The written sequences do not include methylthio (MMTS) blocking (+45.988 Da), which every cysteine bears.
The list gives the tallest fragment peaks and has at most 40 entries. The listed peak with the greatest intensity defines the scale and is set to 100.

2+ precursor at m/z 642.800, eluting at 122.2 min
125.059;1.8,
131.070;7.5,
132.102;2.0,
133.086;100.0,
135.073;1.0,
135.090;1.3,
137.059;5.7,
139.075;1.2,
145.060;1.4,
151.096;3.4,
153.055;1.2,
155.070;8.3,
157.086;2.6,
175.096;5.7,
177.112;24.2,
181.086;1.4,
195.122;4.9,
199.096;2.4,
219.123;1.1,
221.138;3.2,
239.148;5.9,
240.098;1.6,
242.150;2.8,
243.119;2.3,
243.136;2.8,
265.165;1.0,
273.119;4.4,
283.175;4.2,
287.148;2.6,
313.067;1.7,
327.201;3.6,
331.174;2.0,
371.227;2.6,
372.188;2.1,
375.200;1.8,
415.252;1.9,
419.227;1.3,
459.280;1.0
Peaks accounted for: 132.102 y(1) +L, 145.060 b(2) +SG, 273.119 b(3) +Q, 372.188 b(4) +V, 242.150 y(2)-H2O, 243.136 y(2)-NH3
Putative peptide: SGQVVCYLEQL (65%)
Measured neutral mass: 1283.585 Da

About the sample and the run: Taxonomy: Marchantia polymorpha. Protein cleavage by trypsin. Peptides were fragmented with HCD and the spectra were recorded on Orbitrap Exploris 480.